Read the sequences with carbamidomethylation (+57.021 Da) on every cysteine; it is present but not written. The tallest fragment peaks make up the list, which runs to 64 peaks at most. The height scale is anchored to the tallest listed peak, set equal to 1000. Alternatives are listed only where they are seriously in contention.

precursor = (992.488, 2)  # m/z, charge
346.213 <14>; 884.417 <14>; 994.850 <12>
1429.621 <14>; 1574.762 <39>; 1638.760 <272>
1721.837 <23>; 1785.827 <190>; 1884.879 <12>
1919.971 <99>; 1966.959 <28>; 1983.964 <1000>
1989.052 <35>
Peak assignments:
p 1983.964
y12 1638.760
y13 1785.827
y12-CH4SO 1574.762
y13-CH4SO 1721.837
b3 346.213
y14 1884.879
Suggested sequence: VVFPIEYHDIWQM[+15.9949]YK
Est. probability: 85%
Theoretical neutral mass: 1982.9601 Da; Explained intensity: 89%; Protein match: Ribonucleoside-diphosphate reductase subunit M2 (Rrm2, P11157); Taxon: Mus musculus; Peptide ends: one end was not made by the enzyme; Order not shown by the fragments: P4-K15

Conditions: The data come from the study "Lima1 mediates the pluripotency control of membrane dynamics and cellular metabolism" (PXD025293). Sample source (organism): Mus musculus. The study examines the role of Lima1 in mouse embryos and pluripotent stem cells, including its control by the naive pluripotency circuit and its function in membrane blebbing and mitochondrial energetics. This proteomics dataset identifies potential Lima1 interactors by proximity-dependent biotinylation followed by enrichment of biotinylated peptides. Conditions of this sample: treatment: proximity-dependent biotinylation of Lima1 interactors; extract: anti-biotin antibody enrichment of biotinylated peptides. Protease for the digest: trypsin. Tandem mass spectra were obtained on timsTOF Pro. Fragment m/z values are singly charged equivalents where a charge could be assigned, and as recorded otherwise.